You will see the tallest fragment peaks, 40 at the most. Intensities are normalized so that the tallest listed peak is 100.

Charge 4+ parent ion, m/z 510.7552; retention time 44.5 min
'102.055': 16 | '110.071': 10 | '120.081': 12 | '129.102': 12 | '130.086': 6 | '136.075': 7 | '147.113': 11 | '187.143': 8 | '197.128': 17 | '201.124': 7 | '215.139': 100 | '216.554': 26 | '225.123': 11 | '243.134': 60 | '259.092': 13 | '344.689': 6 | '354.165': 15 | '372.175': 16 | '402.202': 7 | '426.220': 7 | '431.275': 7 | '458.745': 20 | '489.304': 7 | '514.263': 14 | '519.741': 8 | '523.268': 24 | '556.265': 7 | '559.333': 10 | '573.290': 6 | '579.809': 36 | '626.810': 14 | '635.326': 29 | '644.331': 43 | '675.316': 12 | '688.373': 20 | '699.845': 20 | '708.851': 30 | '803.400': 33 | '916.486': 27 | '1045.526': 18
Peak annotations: {"147.113": "y1", "372.175": "y6^2+", "519.741": "y9^2+", "626.810": "y11^2+", "675.316": "b6", "129.102": "y1-18", "130.086": "y1-17", "556.265": "b5-18", "708.851": "b13-18^2+", "102.055": "immonium E", "110.071": "immonium H"}
Best hit: RGSWSTLTLSHAHEVCQK
Chance of being right: 0.90
PTMs: none
Calculated mass: 2039.0007 Da
Precursor mass error: -4.4 ppm
Residues whose order the peaks leave open: R1-T6, T8-L9, S10-A12, H13-Q17

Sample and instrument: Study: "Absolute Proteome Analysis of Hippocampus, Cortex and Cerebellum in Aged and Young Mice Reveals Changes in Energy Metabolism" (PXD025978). The sample is from Mus musculus. Sample conditions: strain: C57BL/10J; extract: SDS lysate, MED FASP LysC and trypsin digest. The digestion used trypsin. Spectra from Q Exactive HF, fragmentation method HCD.